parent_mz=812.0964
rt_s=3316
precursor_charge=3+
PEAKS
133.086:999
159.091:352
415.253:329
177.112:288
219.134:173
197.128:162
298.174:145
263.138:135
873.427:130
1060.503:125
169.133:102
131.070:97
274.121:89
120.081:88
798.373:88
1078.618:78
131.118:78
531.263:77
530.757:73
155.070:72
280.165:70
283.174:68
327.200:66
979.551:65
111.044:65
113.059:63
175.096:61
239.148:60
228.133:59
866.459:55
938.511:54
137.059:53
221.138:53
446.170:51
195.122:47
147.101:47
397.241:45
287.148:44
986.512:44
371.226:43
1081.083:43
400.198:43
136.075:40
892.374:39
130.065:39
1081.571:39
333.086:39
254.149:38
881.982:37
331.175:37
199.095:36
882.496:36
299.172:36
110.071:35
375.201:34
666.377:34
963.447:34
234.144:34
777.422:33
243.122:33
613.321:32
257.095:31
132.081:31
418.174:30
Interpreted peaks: 234.144: y2; 873.427: y9; 986.512: y10; 938.511: y18 2+; 1081.083: y21 2+; 274.121: b2; 446.170: b4; 418.174: a4; 110.071: Imm-H
Assignment: IC(cam)DGILNVLEAHLIPSASPAESK
Est. probability: 0.90
Modified residues: carbamidomethylation on C2
Formula: C106H176N28O35S
Calculated mass: 2433.2574 Da
Precursor error: +4.1 ppm
Cleavages seen: 6 of 22
Observed mass: 2433.267 Da
Residues the ladder does not order: I1-C2, D3-G4, L6-L13, P15-E21, S22-K23

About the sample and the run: Organism: Arabidopsis thaliana. Conditions of this sample: material: anthers; time: flower stage 12-15; genotype: QQS overexpression (35S:QQS-Flag); extract: anti-FLAG immunoprecipitation. Proteins were proteolysed with trypsin. Fragmentation by HCD; spectra measured on LTQ.